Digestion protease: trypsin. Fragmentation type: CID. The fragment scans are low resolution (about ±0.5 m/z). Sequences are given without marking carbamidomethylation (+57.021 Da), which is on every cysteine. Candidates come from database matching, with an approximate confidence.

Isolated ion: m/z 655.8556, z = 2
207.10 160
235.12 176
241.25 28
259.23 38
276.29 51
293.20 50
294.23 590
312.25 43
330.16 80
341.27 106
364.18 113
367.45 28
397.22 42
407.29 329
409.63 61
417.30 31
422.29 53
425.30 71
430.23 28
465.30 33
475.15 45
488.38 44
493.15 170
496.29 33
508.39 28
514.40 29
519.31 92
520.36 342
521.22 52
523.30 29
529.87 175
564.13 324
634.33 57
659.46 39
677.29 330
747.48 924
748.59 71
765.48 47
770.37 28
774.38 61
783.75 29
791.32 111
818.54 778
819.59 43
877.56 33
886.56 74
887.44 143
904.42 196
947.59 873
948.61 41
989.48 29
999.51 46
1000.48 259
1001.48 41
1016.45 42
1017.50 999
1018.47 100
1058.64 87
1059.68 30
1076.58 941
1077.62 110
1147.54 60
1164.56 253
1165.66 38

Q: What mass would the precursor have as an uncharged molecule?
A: Computed: 1309.697 Da. Method: (m/z − 1.00728) × 2.

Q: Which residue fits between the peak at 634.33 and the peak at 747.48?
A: The residue mass of leucine or isoleucine (L/I) is 113.08, which matches the gap of 113.15.

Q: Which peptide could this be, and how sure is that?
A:
  AYEEALNLLFK, probability 99%

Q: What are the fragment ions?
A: a2 (207.10), b2 (235.12), y2 (294.23), b3 (364.18), y3 (407.29), b4-H2O (475.15), b4 (493.15), y4 (520.36), y4 isotope (521.22), y9-H2O++ (529.87), b5 (564.13), y5 (634.33), b6 (677.29), y6 (747.48), y6 isotope (748.59), b7-NH3 (774.38), b7 (791.32), y7 (818.54), y7 isotope (819.59), b8-H2O (886.56), b8-NH3 (887.44), b8 (904.42), y8 (947.59), y8 isotope (948.61), a9 (989.48), b9-H2O (999.51), b9-NH3 (1000.48), b9-NH3 isotope (1001.48), b9 (1017.50), b9 isotope (1018.47), y9-H2O (1058.64), y9-H2O isotope (1059.68), y9 (1076.58), y9 isotope (1077.62), b10-NH3 (1147.54), b10 (1164.56), b10 isotope (1165.66)